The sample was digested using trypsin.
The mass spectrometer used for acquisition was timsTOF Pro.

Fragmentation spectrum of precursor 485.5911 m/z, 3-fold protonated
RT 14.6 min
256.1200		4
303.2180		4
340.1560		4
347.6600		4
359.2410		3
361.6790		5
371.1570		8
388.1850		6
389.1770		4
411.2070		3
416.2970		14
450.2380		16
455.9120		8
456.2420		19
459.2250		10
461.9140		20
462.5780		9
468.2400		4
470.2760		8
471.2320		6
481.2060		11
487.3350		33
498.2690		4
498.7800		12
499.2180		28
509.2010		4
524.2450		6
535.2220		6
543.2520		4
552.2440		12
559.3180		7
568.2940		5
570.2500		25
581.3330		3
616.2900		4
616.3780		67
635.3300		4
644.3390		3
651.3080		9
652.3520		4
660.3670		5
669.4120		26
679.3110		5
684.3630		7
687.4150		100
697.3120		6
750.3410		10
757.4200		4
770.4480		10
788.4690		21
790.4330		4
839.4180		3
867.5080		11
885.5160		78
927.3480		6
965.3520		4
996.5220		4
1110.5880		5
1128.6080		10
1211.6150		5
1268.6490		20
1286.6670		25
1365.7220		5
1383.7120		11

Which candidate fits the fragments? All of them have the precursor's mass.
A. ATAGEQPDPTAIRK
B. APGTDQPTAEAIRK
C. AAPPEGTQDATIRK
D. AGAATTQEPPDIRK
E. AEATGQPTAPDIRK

Option B, APGTDQPTAEAIRK. In terms of matched b and y ions, the counts are 5 for A, 11 for B, 3 for C, 3 for D and 3 for E.

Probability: 0.99
Peak labels:
687.4150  y6
885.5160  y8
616.3780  y5
487.3350  y4
499.2180  int. PGTDQ
669.4120  y6-H2O
1286.6670  y12
570.2500  b6
788.4690  y7
1268.6490  y12-H2O
461.9140  y13^3
416.2970  y3
498.7800  y9-NH3^2
552.2440  b6-H2O
1383.7120  y13
867.5080  y8-H2O
750.3410  b8-H2O
770.4480  y7-H2O
1128.6080  y10
470.2760  int. EAIR
371.1570  int. PGTD
1110.5880  y10-H2O
1365.7220  y13-H2O
635.3300  y12-NH3^2
303.2180  y2